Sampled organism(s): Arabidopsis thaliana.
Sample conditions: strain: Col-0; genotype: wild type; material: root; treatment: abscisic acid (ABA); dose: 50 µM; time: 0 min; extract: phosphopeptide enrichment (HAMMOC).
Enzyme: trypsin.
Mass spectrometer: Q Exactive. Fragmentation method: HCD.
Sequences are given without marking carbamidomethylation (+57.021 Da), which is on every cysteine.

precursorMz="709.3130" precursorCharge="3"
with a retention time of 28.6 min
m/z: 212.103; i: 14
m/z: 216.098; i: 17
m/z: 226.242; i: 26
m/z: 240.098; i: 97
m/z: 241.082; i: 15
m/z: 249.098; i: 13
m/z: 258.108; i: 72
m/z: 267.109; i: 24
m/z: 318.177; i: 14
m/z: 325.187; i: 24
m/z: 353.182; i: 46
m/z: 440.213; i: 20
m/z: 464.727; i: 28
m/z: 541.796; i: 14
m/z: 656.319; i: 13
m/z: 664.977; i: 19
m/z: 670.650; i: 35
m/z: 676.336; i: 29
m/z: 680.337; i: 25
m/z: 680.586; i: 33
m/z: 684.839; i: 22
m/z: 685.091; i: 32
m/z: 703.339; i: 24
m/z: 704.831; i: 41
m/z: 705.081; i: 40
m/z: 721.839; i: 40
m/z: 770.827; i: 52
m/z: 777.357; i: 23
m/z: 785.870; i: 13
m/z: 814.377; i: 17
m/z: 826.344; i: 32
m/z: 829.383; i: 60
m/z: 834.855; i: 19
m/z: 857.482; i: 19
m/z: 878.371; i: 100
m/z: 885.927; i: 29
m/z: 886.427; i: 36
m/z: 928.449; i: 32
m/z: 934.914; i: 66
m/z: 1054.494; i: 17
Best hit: EQLSQMEKGS(ph)PQEQQGNK
Match confidence: secure, 99%
Chemical formula: C82H137N26O36PS
Theoretical neutral mass: 2124.9147 Da
Precursor error: +1.2 ppm
Cleavages seen: 7 of 17
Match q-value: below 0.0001
Neutral mass: 2124.917 Da
Order not fixed by the main ion series: E1-Q2, M6-S10, P11-Q12, E13-Q15, G16-K18
Fragment matches: int(SQ) (216.098); b2-H2O (240.098); b2-NH3 (241.082); b2 (258.108); y3 (318.177); b3-H2O (353.182); b4-H2O (440.213); y8++ (464.727); y12-H3PO4++ (656.319); y6 (703.339); y13-H3PO4++ (721.839); y13++ (770.827); y14-H3PO4++ (785.870); y14-NH3++ (826.344); y15-H3PO4++ (829.383); y14++ (834.855); y15++ (878.371); y16-H3PO4++ (885.927); y16-H3PO4++ M+1 (886.427); y8 (928.449); y16++ (934.914); y10-H3PO4 (1054.494)